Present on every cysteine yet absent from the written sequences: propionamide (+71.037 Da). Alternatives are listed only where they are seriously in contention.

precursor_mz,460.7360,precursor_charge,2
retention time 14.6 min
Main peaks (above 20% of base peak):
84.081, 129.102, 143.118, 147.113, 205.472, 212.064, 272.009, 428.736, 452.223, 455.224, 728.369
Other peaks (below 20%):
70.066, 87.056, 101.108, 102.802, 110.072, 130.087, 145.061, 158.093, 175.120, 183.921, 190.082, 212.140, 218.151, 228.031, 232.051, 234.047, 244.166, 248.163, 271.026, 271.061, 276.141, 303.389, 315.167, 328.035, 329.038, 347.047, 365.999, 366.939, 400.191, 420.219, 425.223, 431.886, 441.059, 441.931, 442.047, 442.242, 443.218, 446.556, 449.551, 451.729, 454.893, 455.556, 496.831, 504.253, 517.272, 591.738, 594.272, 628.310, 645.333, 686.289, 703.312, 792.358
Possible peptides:
* KM[Oxidation]QANNAK, probability 99%
Intensity explained: 48%
Bond coverage: 5 of 7
From protein: Large ribosomal subunit protein eL29 (RPL29, P47914)
Protein positions: 56-63
Protein's organism: Homo sapiens
Residues whose order the peaks leave open: A4-N6
Peaks accounted for:
mz,ion
84.081,K-NH3 immonium
87.056,N immonium
101.108,a1
129.102,y1-H2O
130.087,y1-NH3
147.113,y1
212.140,b2-CH4SO
218.151,y2
276.141,b2
315.167,y3-NH3
428.736,precursor-CH4SO 2+
451.729,precursor-H2O 2+
452.223,precursor-NH3 2+
517.272,y5
628.310,y6-NH3
645.333,y6
686.289,b6-NH3
703.312,b6
728.369,y7-CH4SO
792.358,y7

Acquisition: The origin of the sample is Homo sapiens. Recorded for this sample: material: anti-Flag immunoprecipitate from whole-cell lysate; extract: Flag affinity pull-down, SDS-PAGE gel bands. Protease used: trypsin. Mass spectrometer Q Exactive HF, fragmentation HCD.